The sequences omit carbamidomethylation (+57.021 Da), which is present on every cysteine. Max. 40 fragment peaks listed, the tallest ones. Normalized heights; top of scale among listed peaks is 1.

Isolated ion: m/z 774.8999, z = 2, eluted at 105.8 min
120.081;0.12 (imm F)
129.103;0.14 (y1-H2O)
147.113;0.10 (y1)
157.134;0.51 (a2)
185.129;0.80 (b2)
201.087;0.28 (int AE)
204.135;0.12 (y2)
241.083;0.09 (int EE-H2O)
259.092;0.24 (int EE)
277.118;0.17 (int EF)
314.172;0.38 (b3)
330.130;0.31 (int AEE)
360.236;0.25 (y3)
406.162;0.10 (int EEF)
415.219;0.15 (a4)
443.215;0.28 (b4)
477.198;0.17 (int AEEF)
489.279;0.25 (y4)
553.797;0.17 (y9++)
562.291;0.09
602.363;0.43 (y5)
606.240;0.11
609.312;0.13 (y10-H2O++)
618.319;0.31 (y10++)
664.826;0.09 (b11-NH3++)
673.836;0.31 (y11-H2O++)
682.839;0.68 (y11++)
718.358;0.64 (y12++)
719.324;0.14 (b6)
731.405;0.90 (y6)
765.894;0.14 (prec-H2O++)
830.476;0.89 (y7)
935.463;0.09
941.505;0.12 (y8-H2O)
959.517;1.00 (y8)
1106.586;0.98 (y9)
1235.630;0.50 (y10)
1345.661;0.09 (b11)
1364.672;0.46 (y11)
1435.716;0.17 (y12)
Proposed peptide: IAEEFEVELERGK [high]
Mods: none; Elemental formula: C68H109N17O24; Monoisotopic mass: 1547.7831 Da; Precursor mass error: +1.4 ppm; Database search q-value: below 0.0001; Measured neutral mass: 1547.785 Da; Order not shown by the fragments: none

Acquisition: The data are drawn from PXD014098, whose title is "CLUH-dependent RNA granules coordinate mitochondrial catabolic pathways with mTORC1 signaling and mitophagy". Biological source: Mus musculus. Sample details: material: primary hepatocytes; genotype: liver-specific Cluh knockout. The digesting enzyme was trypsin. Acquisition: HCD on Q Exactive.